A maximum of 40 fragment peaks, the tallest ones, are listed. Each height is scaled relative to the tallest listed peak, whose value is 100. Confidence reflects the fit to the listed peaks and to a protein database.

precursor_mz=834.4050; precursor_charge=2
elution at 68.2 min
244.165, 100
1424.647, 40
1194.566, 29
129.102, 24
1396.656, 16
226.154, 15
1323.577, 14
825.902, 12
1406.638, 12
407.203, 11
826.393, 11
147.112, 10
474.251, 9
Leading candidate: YSRPQVSFNDETPK - 90%
Mods: none; Molecular formula: C73H110N20O25; Precursor error: +0.2 ppm; Share of listed intensity explained: 91%; Bond coverage: 5 of 13; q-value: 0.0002; Species: Saccharomyces cerevisiae; Measured neutral mass: 1666.795 Da; Residues the ladder does not order: Y1-R3, P4-D10
Annotation: 129.102 = y1-H2O, 147.112 = y1, 226.154 = y2-H2O, 244.165 = y2, 407.203 = b3, 474.251 = y4, 825.902 = prec-NH3++, 1194.566 = b10, 1323.577 = b11, 1406.638 = b12-H2O, 1424.647 = b12

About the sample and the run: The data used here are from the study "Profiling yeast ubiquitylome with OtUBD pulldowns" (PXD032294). The sample material stems from Saccharomyces cerevisiae. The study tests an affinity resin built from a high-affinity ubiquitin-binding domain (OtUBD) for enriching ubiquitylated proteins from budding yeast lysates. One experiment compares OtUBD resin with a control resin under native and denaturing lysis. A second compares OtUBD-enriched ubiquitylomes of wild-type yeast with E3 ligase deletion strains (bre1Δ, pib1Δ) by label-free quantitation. Experimental condition: material: whole cell lysate, affinity pulldown eluate; medium: YPD; time: mid-exponential phase. Enzyme: trypsin. Recorded on Q Exactive.